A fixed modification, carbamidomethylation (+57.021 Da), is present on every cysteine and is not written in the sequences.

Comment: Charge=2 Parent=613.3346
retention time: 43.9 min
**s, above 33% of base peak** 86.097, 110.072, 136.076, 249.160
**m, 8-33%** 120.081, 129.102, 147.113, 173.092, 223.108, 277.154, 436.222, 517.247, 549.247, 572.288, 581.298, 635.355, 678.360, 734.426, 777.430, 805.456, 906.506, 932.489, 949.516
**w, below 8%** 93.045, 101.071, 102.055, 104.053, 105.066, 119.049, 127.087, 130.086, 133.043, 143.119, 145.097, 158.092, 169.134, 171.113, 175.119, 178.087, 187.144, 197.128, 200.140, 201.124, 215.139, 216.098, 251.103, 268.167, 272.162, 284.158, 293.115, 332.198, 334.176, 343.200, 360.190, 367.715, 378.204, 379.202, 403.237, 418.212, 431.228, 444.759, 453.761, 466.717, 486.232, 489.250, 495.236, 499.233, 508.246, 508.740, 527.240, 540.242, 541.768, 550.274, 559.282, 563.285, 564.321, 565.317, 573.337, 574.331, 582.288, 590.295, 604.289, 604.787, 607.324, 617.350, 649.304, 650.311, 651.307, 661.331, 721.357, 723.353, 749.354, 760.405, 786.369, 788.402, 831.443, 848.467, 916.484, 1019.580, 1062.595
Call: YLTAVAK[+43.0058]GTMK 90%
Modifications: carbamylation on K7; Molecular formula: C54H92N14O16S; Calculated mass: 1224.6536 Da; Taxon: Dreissena polymorpha; Residues whose order the peaks leave open: T9-M10
Explained peaks: Imm-L/I 86.097; Imm-M 104.053; y1-H2O+ 129.102; y1-NH3+ 130.086; Imm-Y 136.076; int(AV-CO) 143.119; int(TA-CO) 145.097; y1+ 147.113; int(AV) 171.113; int(TA) 173.092; int(LT-CO) 187.144; int(LT-H2O) 197.128; int(LT) 215.139; a2+ 249.160; int(TAV) 272.162; b2+ 277.154; int(TAVA) 343.200; b3-H2O+ 360.190; b3+ 378.204; y3+ 379.202; y4-H2O+ 418.212; b4-H2O+ 431.228; y4+ 436.222; y5-NH3+ 590.295; y5+ 607.324; y6-NH3+ 661.331; y6+ 678.360; y7-NH3+ 760.405; y7+ 777.430; y8-NH3+ 831.443; y8+ 848.467; y9-NH3+ 932.489; y9+ 949.516; y10+ 1062.595

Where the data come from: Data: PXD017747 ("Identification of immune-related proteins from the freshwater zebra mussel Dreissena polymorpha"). Sample from Dreissena polymorpha. The peptides come from proteins digested with trypsin. Mass spectrometer: Q Exactive HF.